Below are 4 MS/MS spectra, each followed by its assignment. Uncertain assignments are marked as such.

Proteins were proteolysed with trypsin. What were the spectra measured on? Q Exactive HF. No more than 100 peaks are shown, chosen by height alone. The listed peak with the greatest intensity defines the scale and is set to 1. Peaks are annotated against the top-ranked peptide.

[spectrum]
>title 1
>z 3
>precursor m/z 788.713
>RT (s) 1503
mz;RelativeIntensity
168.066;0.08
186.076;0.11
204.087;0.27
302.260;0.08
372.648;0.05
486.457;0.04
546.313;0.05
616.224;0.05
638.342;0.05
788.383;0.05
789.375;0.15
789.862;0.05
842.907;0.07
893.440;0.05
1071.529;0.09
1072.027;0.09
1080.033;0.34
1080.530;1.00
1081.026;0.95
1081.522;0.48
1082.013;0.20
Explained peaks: 1080.53 = y9+ | 893.44 = b8+ | 788.38 = precursor+++
Sequence: QC[Carbamidomethyl]SILHGPTFAAC[Carbamidomethyl]RSQVDSTK via the M+1 peak
Reliability: toss-up, 40%
Close rivals: something else (toss-up, 60%)
Measured neutral mass: 2363.117 Da (M+1 peak)

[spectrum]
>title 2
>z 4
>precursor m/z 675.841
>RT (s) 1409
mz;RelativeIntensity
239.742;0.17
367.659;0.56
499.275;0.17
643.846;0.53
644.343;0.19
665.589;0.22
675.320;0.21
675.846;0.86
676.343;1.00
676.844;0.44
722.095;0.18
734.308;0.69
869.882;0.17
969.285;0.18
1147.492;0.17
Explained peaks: no ion series assigned
Sequence: unassigned
Measured neutral mass: 2699.335 Da

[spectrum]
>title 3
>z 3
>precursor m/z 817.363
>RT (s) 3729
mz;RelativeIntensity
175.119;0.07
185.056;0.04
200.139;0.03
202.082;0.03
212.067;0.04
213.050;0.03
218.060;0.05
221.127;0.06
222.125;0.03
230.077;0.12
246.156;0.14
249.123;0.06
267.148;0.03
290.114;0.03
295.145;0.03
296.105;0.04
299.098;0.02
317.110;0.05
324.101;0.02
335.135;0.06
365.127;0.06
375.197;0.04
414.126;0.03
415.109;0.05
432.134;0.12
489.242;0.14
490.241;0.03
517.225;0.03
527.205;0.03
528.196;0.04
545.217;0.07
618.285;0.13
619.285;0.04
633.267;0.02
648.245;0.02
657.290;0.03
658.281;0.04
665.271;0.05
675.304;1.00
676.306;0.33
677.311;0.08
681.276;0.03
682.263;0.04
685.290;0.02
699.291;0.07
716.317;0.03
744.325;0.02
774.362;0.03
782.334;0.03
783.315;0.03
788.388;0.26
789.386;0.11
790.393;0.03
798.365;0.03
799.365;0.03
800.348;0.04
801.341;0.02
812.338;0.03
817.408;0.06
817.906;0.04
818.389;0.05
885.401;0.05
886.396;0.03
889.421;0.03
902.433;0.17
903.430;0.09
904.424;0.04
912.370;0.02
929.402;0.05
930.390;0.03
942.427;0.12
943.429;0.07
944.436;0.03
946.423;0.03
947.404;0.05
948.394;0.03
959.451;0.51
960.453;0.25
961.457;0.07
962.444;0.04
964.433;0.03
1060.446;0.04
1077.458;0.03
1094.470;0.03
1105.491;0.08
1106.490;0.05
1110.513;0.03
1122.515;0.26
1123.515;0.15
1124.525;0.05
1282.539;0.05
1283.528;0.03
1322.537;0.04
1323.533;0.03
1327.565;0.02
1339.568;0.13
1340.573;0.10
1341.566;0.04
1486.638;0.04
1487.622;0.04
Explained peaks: 175.12 = y1+ | 633.27 = b15++ | 1322.54 = b16+ | 885.40 = b20++ | 1323.53 = b16+ M+1
Sequence: MSCVARSGGAGGGACGFRSGAGSFGSR
Reliability: long shot, 35%
Close rivals: something else (likely, 65%)
Measured neutral mass: 2449.067 Da

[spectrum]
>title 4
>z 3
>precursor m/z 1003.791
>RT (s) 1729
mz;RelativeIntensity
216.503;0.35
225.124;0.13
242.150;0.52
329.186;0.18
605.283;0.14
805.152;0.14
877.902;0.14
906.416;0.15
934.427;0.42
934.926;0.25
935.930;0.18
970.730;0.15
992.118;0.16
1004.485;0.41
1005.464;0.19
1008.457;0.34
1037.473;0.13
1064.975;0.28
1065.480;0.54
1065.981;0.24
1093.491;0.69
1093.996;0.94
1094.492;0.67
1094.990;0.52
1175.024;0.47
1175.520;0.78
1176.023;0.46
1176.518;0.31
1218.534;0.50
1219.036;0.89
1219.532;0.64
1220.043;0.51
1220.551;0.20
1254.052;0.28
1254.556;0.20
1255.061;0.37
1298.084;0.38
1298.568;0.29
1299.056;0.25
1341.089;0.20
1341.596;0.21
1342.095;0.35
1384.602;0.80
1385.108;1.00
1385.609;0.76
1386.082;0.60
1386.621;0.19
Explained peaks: 934.43 = y19++ | 1064.98 = y22++ | 1093.49 = y23++ | 1175.02 = y24++ | 1218.53 = y25++ | 1254.05 = y26++ | 1341.09 = y28++ | 1384.60 = y29++ | 242.15 = b2+ | 329.19 = b3+ | 225.12 = b2-NH3+ | 934.93 = y19++ M+1 | 1065.48 = y22++ M+1 | 1065.98 = y22++ M+2 | 1094.00 = y23++ M+1 | 1094.49 = y23++ M+2 | 1094.99 = y23++ M+3 | 1175.52 = y24++ M+1 | 1176.02 = y24++ M+2 | 1176.52 = y24++ M+3 | 1219.04 = y25++ M+1 | 1219.53 = y25++ M+2 | 1220.04 = y25++ M+3 | 1254.56 = y26++ M+1 | 1255.06 = y26++ M+2 | 1341.60 = y28++ M+1 | 1342.10 = y28++ M+2 | 1385.11 = y29++ M+1 | 1385.61 = y29++ M+2
Sequence: LQSSSASYGGGFGGGSC[Carbamidomethyl]QLGGGR[Methyl]GVSTC[Carbamidomethyl]STR
Reliability: long shot, 35%
Close rivals: something else (likely, 65%)
Measured neutral mass: 3008.351 Da